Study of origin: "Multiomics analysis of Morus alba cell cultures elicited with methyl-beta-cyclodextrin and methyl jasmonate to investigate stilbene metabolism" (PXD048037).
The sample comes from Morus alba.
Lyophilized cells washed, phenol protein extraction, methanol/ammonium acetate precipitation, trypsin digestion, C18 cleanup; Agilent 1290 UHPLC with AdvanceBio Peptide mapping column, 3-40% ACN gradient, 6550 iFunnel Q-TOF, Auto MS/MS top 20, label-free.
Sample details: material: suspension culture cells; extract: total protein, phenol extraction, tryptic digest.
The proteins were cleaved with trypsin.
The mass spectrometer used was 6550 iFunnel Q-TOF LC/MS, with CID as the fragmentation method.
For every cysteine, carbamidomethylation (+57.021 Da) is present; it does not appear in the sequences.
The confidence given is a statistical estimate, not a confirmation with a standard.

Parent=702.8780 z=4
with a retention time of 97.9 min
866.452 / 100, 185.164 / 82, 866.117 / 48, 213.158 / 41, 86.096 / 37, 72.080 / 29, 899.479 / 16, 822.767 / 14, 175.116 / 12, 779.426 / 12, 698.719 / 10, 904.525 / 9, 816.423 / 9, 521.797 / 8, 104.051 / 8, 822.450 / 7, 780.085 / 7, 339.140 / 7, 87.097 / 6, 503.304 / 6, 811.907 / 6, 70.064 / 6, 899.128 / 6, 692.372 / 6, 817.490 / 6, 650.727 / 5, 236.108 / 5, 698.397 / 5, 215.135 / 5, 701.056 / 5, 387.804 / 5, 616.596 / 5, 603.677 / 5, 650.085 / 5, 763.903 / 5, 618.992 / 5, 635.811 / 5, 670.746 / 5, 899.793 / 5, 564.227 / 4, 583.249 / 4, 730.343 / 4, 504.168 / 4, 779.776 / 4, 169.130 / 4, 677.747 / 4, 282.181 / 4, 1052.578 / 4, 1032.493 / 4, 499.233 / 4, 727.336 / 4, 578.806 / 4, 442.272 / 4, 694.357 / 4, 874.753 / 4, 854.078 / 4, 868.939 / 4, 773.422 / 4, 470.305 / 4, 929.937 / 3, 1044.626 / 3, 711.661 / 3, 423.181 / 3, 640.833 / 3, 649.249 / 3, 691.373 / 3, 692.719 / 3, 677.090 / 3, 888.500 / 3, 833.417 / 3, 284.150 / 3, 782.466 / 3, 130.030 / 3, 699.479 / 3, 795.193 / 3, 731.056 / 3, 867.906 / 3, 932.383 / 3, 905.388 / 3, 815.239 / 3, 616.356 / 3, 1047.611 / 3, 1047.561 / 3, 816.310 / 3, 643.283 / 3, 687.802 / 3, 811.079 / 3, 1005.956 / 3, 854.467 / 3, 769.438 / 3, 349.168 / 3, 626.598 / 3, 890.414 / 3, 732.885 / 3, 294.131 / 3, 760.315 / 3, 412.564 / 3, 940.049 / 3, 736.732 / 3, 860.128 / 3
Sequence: LVMEQDPFRPLVLGGDHSISFPVVR 0.98
Calculated mass: 2807.4793 Da; Precursor mass error: +1.3 ppm; Explained intensity: 56%; Backbone bonds with an ion: 12 of 24; Source protein: arginase (L484_025588, W9RJ66); Observed mass: 2807.483 Da; Order not fixed by the main ion series: P7-V12, L13-G15, D16-H17, I19-F21, P22-V24
Marked peaks: 70.06 imm(P), 72.08 imm(V), 86.10 imm(L/I), 87.10 imm(L/I)+i, 104.05 imm(M), 175.12 y1, 185.16 a2, 213.16 b2, 470.31 y4, 578.81 y10²⁺, 692.37 y13²⁺, 698.40 y19³⁺, 736.73 y20³⁺, 779.43 y21³⁺, 817.49 y7, 822.45 y22³⁺, 866.12 y23³⁺, 866.45 y23³⁺+i, 899.13 y24³⁺, 904.53 y8